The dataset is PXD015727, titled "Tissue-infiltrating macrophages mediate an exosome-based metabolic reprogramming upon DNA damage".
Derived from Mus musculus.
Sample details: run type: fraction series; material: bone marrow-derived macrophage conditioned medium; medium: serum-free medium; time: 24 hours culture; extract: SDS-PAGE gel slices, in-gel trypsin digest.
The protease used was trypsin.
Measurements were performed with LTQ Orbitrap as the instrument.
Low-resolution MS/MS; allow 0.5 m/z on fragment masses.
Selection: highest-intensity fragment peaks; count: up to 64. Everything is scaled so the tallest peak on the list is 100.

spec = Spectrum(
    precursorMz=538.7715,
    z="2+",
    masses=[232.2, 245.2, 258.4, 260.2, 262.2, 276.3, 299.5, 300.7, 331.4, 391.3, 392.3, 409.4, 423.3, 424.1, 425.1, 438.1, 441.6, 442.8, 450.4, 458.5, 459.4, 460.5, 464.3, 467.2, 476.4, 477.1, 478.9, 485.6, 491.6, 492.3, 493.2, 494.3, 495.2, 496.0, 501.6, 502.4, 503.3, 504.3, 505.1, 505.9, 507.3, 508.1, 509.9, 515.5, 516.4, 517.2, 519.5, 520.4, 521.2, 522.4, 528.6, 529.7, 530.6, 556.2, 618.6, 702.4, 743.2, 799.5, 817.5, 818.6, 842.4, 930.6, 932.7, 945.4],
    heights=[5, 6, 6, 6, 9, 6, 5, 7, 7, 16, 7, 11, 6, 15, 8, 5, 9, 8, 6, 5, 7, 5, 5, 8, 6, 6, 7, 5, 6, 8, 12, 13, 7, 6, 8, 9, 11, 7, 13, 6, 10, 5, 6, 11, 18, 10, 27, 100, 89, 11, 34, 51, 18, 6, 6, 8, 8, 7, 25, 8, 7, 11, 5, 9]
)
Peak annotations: a2+ = 232.2, y3+ = 331.4, y7++ or b7++ = 409.4, y4+ = 459.4, precursor-H2O++ = 529.7, b7+ or y7+ = 817.5, b8+ = 930.6, y8+ = 932.7
First choice: (+57.02)-SDDNEKALK [0.35]; or SD(+57.02)DNEKALK [0.25]; or another sequence or form [0.40]
The site of the modification is ambiguous.